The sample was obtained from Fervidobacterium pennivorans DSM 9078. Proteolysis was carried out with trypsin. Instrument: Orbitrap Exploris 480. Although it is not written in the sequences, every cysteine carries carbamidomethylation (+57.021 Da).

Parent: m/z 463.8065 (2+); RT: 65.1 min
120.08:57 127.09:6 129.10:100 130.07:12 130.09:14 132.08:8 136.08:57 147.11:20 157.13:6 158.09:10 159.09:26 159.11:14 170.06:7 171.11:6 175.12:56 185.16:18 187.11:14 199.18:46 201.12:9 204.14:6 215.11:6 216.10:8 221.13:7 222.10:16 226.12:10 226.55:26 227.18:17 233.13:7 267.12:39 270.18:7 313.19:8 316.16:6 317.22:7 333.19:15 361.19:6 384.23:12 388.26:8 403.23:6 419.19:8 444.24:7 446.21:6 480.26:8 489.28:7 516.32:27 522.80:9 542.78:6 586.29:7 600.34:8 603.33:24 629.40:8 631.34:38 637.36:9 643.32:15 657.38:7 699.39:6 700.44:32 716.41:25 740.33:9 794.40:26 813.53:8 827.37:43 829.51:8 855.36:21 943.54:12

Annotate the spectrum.
147.11 y(1) | 204.14 y(2) | 317.22 y(3) | 388.26 y(4) | 516.32 y(5) | 629.40 y(6) | 700.44 y(7) | 813.53 y(8) | 227.18 b(2) | 129.10 y(1)-18 | 130.09 y(1)-17 | 187.11 y(2)-17 | 199.18 a(2)

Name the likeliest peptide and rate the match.
LLALQALGK
Match probability: 99%

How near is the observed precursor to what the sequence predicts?
Referenced to the computed m/z of 463.8053, the error is +2.6 ppm.

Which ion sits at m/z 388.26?
Assignment for m/z 388.26: y(4), i.e. the last 4 residues (ALGK), charge 1+.

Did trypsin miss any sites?
There are none.

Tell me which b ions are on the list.
b2.